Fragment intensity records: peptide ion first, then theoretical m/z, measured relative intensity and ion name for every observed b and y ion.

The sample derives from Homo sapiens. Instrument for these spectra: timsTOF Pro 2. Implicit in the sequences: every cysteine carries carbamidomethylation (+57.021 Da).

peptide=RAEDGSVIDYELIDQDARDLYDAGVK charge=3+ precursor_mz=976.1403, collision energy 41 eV
-----
• 357.188; 69 (b3)
• 374.240; 78 (y4)
• 472.215; 26 (b4)
• 472.228; 51 (b9(2+))
• 489.267; 47 (y5)
• 554.293; 32 (y10(2+))
• 674.823; 100 (b12(2+))
• 675.836; 14 (y12(2+))
• 943.448; 64 (b9)
• 1023.990; 58 (b18(2+))
• 1106.542; 64 (y19(2+))
• 1219.577; 62 (b21(2+))
• 1235.554; 35 (b11)
• 1277.091; 55 (b22(2+))
• 1341.120; 47 (b24(2+))
• 1350.665; 32 (y12)
• 1461.722; 14 (b13)
• 1578.776; 14 (y14)
-----

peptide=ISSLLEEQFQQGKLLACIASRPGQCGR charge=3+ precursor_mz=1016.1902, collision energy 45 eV
-----
• 392.171; 36 (y3)
• 401.239; 32 (b4)
• 631.298; 58 (y11(2+))
• 643.366; 36 (b6)
• 772.409; 55 (b7)
• 779.901; 33 (y14(2+))
• 872.459; 30 (y16(2+))
• 1074.052; 42 (y19(2+))
• 1138.081; 100 (y20(2+))
• 1202.602; 64 (y21(2+))
• 1267.124; 62 (y22(2+))
• 1303.653; 14 (b11)
• 1323.666; 45 (y23(2+))
• 1488.769; 88 (b13)
-----

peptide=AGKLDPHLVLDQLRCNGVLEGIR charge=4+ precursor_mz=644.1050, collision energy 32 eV
-----
• 360.195; 52 (b7(2+))
• 370.245; 11 (b4)
• 372.224; 32 (y7(2+))
• 416.737; 23 (b8(2+))
• 466.272; 42 (b9(2+))
• 474.267; 25 (y4)
• 485.272; 56 (b5)
• 580.327; 12 (b11(2+))
• 582.325; 25 (b6)
• 587.311; 29 (y10(2+))
• 587.351; 12 (y5)
• 644.356; 13 (b12(2+))
• 686.420; 32 (y6)
• 707.883; 100 (y12(2+))
• 765.396; 23 (y13(2+))
• 821.938; 11 (y14(2+))
• 871.473; 46 (y15(2+))
• 928.015; 42 (y16(2+))
• 944.497; 11 (b17(2+))
• 996.544; 11 (y17(2+))
-----

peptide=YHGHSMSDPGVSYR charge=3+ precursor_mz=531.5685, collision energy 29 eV
-----
• 291.156; 42 (y5(2+))
• 291.625; 45 (b5(2+))
• 301.130; 42 (b2)
• 339.682; 42 (y6(2+))
• 357.145; 66 (b6(2+))
• 358.151; 56 (b3)
• 400.661; 37 (b7(2+))
• 425.214; 57 (y3)
• 458.174; 45 (b8(2+))
• 495.210; 34 (b4)
• 506.701; 47 (b9(2+))
• 524.283; 20 (y4)
• 535.211; 39 (b10(2+))
• 581.304; 57 (y5)
• 582.242; 45 (b5)
• 678.357; 100 (y6)
• 713.282; 9 (b6)
• 793.384; 47 (y7)
• 880.416; 16 (y8)
• 915.341; 8 (b8)
• 1011.456; 22 (y9)
• 1069.416; 8 (b10)
• 1098.488; 8 (y10)
-----

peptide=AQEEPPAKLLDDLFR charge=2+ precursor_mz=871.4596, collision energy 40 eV
-----
• 329.146; 56 (b3)
• 435.271; 42 (y3)
• 458.188; 84 (b4)
• 550.298; 55 (y4)
• 1019.588; 100 (y8)
• 1187.678; 38 (y10)
• 1284.731; 18 (y11)
-----